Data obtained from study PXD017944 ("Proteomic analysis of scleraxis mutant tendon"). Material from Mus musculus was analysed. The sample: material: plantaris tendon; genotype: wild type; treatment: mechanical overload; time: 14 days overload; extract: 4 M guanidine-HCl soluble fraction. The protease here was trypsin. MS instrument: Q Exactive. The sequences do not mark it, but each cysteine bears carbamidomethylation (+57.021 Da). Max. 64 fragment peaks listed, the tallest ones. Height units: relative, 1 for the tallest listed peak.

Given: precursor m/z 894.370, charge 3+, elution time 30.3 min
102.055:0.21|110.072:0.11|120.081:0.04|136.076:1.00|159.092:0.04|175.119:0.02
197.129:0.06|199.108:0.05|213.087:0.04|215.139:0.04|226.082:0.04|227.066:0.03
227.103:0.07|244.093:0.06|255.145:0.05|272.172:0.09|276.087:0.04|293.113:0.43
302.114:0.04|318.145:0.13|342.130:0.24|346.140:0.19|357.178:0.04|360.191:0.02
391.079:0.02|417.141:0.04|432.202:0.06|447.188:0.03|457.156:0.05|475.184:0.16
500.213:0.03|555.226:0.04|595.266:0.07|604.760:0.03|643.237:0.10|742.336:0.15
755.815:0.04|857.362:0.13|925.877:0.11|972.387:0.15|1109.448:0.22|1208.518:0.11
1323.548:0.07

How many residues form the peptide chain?
Its length is 21 residues.

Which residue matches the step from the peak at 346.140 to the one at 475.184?
The gap amounts to 129.044; the matching residue is glutamate (E) at residue mass 129.043.

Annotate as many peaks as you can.
mz,ion
175.119,y1
272.172,y2
432.202,y3
595.266,y4
742.336,y5
857.362,y6
972.387,y7
1109.448,y8
555.226,y8 2+
1208.518,y9
604.760,y9 2+
1323.548,y10
925.877,y14 2+
346.140,b3
475.184,b4
255.145,y2-NH3
318.145,a3
447.188,a4
199.108,internal PE-CO
213.087,internal DP
227.103,internal PE
244.093,internal QD
293.113,internal YE
302.114,internal DW
342.130,internal DPE
357.178,internal IQD
417.141,internal DWD
457.156,internal DPED
643.237,internal PEDWD
102.055,imm E
110.072,imm H
120.081,imm F
136.076,imm Y
159.092,imm W

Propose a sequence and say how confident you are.
(pyro)-QAYEIQDPEDWDVHDDFYCPR
Match probability: 0.99
Alternatives: nothing close

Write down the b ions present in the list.
b3 and b4.

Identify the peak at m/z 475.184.
The peak at m/z 475.184 is assigned to b4, which represents the first 4 residues (QAYE), charge 1+.

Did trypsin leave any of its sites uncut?
Count: 0.

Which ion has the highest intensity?
The peak at m/z 136.076 is the ion imm Y, which here means the immonium ion of tyrosine.